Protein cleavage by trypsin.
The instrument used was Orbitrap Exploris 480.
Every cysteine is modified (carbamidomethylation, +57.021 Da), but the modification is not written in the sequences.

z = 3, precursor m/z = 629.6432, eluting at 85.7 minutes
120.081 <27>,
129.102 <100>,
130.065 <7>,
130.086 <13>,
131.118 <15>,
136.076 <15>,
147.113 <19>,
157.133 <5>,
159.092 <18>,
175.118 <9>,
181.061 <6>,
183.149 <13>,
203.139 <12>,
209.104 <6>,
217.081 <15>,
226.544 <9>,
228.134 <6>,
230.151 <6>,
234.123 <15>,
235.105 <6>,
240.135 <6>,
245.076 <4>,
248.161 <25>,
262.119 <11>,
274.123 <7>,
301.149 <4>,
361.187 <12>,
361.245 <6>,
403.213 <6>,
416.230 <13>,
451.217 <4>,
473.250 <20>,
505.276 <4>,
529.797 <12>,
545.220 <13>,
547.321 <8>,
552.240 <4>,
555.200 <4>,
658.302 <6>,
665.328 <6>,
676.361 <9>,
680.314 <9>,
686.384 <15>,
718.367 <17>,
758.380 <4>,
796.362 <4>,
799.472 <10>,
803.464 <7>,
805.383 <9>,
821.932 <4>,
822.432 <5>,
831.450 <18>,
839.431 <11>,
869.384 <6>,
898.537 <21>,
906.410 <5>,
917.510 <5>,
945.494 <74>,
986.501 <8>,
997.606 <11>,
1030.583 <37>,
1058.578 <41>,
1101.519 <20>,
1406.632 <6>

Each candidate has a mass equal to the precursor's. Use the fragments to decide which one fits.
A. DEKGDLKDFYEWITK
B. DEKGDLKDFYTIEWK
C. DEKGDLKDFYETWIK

A

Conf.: 0.99
Matched peaks: 147.11 y1; 248.16 y2; 361.25 y3; 547.32 y4; 676.36 y5; 839.43 y6; 986.50 y7; 1101.52 y8; 821.93 y13(2+); 245.08 b2; 545.22 b5; 658.30 b6; 451.22 b8(2+); 129.10 y1-H2O; 130.09 y1-NH3; 230.15 y2-H2O; 217.08 a2; 301.15 int(KGD); 120.08 F immonium; 136.08 Y immonium; 159.09 W immonium; 822.43 y13(2+) iso1
Probably co-isolated: NFVVLPDLSVR, 2+, precursor 629.86. Ions: 175.12 y1; 262.12 b2; 361.19 b3; 686.38 y6; 799.47 y7; 898.54 y8; 997.61 y9